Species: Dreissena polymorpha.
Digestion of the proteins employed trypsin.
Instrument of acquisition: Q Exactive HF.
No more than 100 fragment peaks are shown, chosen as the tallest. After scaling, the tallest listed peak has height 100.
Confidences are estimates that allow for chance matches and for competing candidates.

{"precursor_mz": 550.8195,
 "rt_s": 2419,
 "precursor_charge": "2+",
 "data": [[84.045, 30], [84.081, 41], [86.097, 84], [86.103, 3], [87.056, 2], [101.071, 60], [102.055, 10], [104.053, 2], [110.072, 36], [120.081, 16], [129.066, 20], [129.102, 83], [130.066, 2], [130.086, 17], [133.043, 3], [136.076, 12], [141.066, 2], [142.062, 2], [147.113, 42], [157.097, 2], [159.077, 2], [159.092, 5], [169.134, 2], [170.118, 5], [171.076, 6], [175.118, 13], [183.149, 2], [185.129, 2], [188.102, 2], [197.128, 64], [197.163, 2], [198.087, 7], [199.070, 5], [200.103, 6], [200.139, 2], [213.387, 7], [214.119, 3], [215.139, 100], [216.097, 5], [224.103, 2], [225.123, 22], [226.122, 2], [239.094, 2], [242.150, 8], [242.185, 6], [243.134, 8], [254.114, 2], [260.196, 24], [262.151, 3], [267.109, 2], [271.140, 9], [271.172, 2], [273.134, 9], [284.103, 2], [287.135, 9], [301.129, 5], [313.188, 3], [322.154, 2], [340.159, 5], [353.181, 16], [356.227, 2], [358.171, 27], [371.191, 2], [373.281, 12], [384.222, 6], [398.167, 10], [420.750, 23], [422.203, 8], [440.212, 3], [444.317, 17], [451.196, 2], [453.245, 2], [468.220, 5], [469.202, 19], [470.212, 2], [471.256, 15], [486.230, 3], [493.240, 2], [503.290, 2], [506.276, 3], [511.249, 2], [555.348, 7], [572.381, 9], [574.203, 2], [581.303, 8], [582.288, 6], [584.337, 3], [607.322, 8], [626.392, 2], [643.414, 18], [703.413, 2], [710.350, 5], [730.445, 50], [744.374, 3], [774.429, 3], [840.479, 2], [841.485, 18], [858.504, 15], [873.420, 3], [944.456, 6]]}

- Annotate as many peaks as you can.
  147.113 y1; 260.196 y2; 373.281 y3; 444.317 y4; 572.381 y5; 643.414 y6; 730.445 y7; 858.504 y8; 243.134 b2; 371.191 b3; 129.102 y1-H2O; 130.086 y1-NH3; 242.185 y2-H2O; 555.348 y5-NH3; 626.392 y6-NH3; 841.485 y8-NH3; 420.750 y8-H2O++; 225.123 b2-H2O; 353.181 b3-H2O; 440.212 b4-H2O; 511.249 b5-H2O; 710.350 b7-H2O; 102.055 a1; 215.139 a2; 141.066 int(SA-H2O); 159.077 int(SA); 185.129 int(AI); 188.102 int(QS-CO); 198.087 int(QS-H2O); 200.103 int(AQ); 216.097 int(QS); 242.150 int(IQ); 271.140 int(AQA); 287.135 int(QSA); 313.188 int(QAI); 358.171 int(SAQA); 384.222 int(AQAI); 84.045 imm E-H2O; 84.081 imm K-NH3; 86.097 imm L/I; 101.071 imm Q

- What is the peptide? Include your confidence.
  EIQSAQAIIK
Posterior probability: 0.99

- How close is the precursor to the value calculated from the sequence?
  Theoretical m/z = 550.8191, thus error = +0.7 ppm.

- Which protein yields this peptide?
  Alpha-macroglobulin receptor-binding domain-containing protein (DPMN_092859, A0A9D4L2A4), residues 498 to 507.